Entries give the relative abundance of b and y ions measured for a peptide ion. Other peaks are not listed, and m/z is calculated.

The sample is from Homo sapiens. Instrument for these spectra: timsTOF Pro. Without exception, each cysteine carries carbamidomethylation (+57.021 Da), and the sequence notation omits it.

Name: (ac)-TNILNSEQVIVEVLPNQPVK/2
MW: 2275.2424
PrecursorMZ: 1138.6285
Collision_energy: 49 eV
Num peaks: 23
258.108 290 b2
343.234 415 y3
371.193 705 b3
471.293 268 y4
484.277 549 b4
585.336 210 y5
598.320 210 b5
682.388 999 y6
685.352 250 b6
795.472 410 y7
814.394 406 b7
894.541 219 y8
942.453 201 b8
1023.583 152 y9
1041.521 343 b9
1122.652 321 y10
1154.605 219 b10
1235.736 112 y11
1253.674 129 b11
1334.804 156 y12
1382.716 49 b12
1462.863 152 y13
1481.785 285 b13

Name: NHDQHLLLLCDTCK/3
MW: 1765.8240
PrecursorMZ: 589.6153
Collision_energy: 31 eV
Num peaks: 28
252.109 302 b2
307.143 425 y2
316.630 480 b5^2+
342.128 175 y5^2+
367.136 240 b3
373.172 547 b6^2+
408.191 240 y3
429.714 473 b7^2+
455.212 152 y7^2+
486.257 111 b8^2+
495.195 570 b4
511.754 131 y8^2+
523.218 443 y4
542.799 136 b9^2+
632.254 999 b5
636.826 161 y10^2+
680.327 175 b11^2+
683.249 535 y5
745.338 318 b6
758.368 194 y12^2+
796.333 309 y6
826.898 136 y13^2+
858.422 122 b7
909.417 351 y7
971.506 145 b8
1022.501 212 y8
1084.590 129 b9
1135.585 136 y9

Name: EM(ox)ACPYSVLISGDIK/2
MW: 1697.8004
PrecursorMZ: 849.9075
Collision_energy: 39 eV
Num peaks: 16
277.085 986 b2
348.122 653 b3
375.224 839 y3
432.245 799 y4
508.153 639 b4
519.277 706 y5
632.361 893 y6
745.445 999 y7
768.269 160 b6
844.514 160 y8
931.546 639 y9
954.370 573 b8
1067.454 333 b9
1094.609 653 y10
1191.662 280 y11
1351.693 146 y12

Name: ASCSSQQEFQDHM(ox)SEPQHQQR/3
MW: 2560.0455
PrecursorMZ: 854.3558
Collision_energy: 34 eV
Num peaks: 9
568.295 969 y4
621.230 447 b6
749.288 552 b7
793.406 611 y6
884.831 522 b15^2+
970.919 999 y15^2+
1025.399 328 b9
1078.464 850 y17^2+
1121.980 552 y18^2+

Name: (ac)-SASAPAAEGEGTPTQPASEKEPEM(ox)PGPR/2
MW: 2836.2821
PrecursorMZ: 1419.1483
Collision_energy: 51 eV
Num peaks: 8
426.246 560 y4
527.246 999 b6
573.281 134 y5
598.283 609 b7
727.326 292 b8
799.377 500 y7
913.390 292 b10
928.419 244 y8

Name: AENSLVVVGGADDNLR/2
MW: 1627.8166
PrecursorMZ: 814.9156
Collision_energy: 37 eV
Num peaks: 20
315.130 278 b3
402.162 328 b4
402.246 259 y3
515.246 373 b5
517.273 323 y4
614.314 999 b6
632.300 497 y5
703.337 348 y6
713.383 606 b7
760.358 383 y7
812.451 209 b8
817.380 636 y8
869.473 259 b9
916.448 959 y9
926.494 323 b10
997.531 194 b11
1015.517 437 y10
1114.585 263 y11
1227.669 293 y12
1314.701 50 y13

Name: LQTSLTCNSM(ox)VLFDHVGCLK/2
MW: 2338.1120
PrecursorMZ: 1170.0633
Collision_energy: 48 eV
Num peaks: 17
242.150 433 b2
343.198 999 b3
420.228 674 y3
477.249 770 y4
543.314 734 b5
576.317 746 y5
644.361 530 b6
713.376 638 y6
804.392 626 b7
828.403 445 y7
918.435 614 b8
975.472 445 y8
1088.556 831 y9
1187.624 445 y10
1251.571 770 b11
1364.655 144 b12
1626.750 505 b14

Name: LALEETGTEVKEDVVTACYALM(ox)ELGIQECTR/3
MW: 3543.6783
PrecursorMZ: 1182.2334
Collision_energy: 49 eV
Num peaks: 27
283.124 567 y4^2+
427.255 574 b4
436.197 320 y3
556.298 559 b5
565.240 432 y4
586.314 522 b11^2+
657.345 559 b6
693.298 626 y5
708.349 500 b13^2+
757.883 447 b14^2+
806.383 492 y6
807.417 298 b15^2+
863.404 999 y7
944.457 82 b9
976.488 477 y8
1043.526 82 b10
1090.525 365 b20^2+
1105.531 179 y9
1147.067 298 b21^2+
1220.585 686 b22^2+
1285.106 157 b23^2+
1365.643 164 y23^2+
1365.650 97 y11
1426.701 75 b26^2+
1514.758 194 b14
1555.251 611 b28^2+
1613.827 209 b15

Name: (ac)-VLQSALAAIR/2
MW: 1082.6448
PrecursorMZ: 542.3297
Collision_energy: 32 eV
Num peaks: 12
255.170 196 b2
288.203 546 y2
359.240 313 y3
383.229 238 b3
430.277 285 y4
543.361 509 y5
614.398 504 y6
654.382 201 b6
701.430 999 y7
725.419 219 b7
829.489 518 y8
942.573 191 y9

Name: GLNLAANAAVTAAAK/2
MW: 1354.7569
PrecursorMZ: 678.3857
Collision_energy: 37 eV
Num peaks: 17
218.150 637 y2
285.156 500 b3
289.187 343 y3
360.224 646 y4
398.240 460 b4
461.272 646 y5
469.277 431 b5
540.314 470 b6
560.340 979 y6
631.377 598 y7
702.414 529 y8
796.431 372 b9
816.457 627 y9
887.495 999 y10
958.532 598 y11
1071.616 98 y12
1138.621 372 b13

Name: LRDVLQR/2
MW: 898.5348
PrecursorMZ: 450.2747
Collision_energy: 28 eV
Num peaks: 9
270.192 165 b2
303.178 435 y2
385.219 999 b3
416.262 147 y3
484.288 323 b4
515.330 359 y4
597.372 809 b5
630.357 521 y5
725.430 280 b6

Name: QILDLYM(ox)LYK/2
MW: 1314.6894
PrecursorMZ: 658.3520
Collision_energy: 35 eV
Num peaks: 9
242.150 569 b2
310.176 751 y2
355.234 372 b3
423.260 853 y3
570.296 817 y4
733.359 999 y5
846.443 153 y6
961.470 766 y7
1074.554 759 y8